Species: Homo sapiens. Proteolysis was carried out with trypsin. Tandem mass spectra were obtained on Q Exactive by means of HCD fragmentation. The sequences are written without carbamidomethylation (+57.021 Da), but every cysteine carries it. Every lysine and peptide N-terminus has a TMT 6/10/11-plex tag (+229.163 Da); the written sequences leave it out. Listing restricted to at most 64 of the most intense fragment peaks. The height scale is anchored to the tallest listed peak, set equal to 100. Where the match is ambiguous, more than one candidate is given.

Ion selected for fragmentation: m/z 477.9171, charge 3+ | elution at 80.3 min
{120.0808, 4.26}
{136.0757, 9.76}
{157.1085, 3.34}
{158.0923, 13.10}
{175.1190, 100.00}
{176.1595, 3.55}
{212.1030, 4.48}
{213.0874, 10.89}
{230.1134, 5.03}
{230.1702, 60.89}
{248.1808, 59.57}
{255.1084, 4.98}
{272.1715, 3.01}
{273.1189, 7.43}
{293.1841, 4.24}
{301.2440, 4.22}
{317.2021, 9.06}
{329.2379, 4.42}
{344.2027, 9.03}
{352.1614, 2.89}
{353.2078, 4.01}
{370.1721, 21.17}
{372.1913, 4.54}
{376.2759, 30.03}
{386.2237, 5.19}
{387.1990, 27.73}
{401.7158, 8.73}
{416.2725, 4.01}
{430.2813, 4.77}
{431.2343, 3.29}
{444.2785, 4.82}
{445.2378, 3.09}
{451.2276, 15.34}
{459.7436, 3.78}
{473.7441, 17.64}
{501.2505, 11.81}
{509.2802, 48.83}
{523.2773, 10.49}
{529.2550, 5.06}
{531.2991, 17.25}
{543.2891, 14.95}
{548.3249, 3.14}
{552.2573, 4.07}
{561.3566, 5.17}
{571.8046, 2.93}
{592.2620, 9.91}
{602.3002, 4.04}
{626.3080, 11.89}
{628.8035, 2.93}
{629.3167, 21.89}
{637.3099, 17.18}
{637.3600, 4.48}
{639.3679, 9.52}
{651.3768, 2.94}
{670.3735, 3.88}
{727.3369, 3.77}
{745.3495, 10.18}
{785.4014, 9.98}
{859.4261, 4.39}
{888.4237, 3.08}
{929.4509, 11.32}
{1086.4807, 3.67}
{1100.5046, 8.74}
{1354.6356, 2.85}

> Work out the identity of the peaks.
157.1085 -> y1-H2O; 158.0923 -> y1-NH3; 175.1190 -> y1; 213.0874 -> internal PD; 230.1702 -> tag ion; 273.1189 -> y2-NH3; 301.2440 -> a1; 329.2379 -> b1; 344.2027 -> b4++; 370.1721 -> y3-NH3; 387.1990 -> y3; 401.7158 -> b5++; 416.2725 -> b2; 445.2378 -> b6++; 451.2276 -> y8++; 473.7441 -> b7++; 523.2773 -> b8++; 531.2991 -> b3; 543.2891 -> y5; 552.2573 -> y10++; 571.8046 -> b9++; 629.3167 -> b10++; 670.3735 -> b4-NH3; 727.3369 -> y7-H2O; 745.3495 -> y7; 785.4014 -> b5-NH3; 929.4509 -> b7-NH3; 1086.4807 -> y10-NH3

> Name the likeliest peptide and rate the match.
1. VSN(+0.98)RDSGVPDR (confidence 99%)

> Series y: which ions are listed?
y1, y3, y5, y7, y8 and y10.

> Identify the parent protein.
Immunoglobulin kappa variable 2-30 (IGKV2-30, P06310), residues 76 to 86.

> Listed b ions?
b1, b2, b3, b4, b5, b6, b7, b8, b9 and b10.